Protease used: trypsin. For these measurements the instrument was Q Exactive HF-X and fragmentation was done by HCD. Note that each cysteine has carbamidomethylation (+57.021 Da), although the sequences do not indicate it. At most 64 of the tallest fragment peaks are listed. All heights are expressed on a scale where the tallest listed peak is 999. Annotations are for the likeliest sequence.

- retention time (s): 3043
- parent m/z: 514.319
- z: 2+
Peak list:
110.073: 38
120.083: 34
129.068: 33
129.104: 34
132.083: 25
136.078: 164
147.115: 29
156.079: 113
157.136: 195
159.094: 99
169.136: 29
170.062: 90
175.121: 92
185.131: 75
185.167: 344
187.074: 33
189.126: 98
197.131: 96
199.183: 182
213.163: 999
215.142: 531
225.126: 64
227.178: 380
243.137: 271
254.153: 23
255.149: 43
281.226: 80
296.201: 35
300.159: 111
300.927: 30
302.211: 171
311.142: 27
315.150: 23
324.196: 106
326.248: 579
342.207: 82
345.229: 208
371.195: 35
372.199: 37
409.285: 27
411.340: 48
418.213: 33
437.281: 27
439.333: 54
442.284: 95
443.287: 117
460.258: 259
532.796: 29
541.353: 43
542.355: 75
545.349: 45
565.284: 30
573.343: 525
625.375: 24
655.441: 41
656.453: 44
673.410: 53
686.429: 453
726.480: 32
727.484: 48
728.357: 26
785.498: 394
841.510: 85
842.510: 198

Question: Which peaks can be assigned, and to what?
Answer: 175.12 (y1 +R), 345.23 (y3 +AV), 460.26 (y4 +D), 573.34 (y5 +I), 686.43 (y6 +I), 785.50 (y7 +V), 243.14 (b2 +EI), 342.21 (b3 +V), 225.13 (b2-18), 324.20 (b3-18), 437.28 (b4-18), 215.14 (a2), 326.25 (internal IVI), 439.33 (internal IVII)

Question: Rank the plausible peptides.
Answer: EIVIIDAVR
How sure: 0.99
Could also be: nothing close
Likely co-fragmented peptide: AIDALVPIGR, 2+, precursor 512.82. Ions: 185.13 (b2), 300.16 (b3), 371.20 (b4), 442.28 (y4), 541.35 (y5)